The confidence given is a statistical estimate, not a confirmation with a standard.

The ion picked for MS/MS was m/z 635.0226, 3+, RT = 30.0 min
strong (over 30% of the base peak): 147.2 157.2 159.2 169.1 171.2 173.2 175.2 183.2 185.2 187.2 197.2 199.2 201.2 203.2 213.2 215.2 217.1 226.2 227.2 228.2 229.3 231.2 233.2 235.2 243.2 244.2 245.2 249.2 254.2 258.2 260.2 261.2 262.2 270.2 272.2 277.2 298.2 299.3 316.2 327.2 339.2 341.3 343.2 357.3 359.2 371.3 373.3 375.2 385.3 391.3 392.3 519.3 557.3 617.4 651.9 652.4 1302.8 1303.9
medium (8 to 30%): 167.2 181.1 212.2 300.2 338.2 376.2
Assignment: VSTTIVPTTQEINKPFK, probability 90%
Theoretical neutral mass: 1902.0462 Da
Precursor error: -0.1 ppm
Matched intensity: 19%
Cleavages seen: 5 of 16
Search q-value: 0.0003
Stretches of unproven order: V1-S2, T3-V6, P7-N13, P15-F16
Peak identities: 147.2 (y1); 159.2 (a2); 187.2 (b2); 260.2 (a3); 373.3 (y3-18); 391.3 (y3); 519.3 (y4); 651.9 (y11(2+)); 1302.8 (y11); 1303.9 (y11+i)

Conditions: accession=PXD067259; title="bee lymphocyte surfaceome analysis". The biological material was derived from Apis mellifera. Sample details: material: hemocytes; extract: cell-surface tryptic shaving peptides. The peptides come from proteins digested with trypsin. Fragment spectra were generated by HCD and measured on Orbitrap Exploris 240. Fragments were measured at unit resolution, so match them within 0.5 m/z.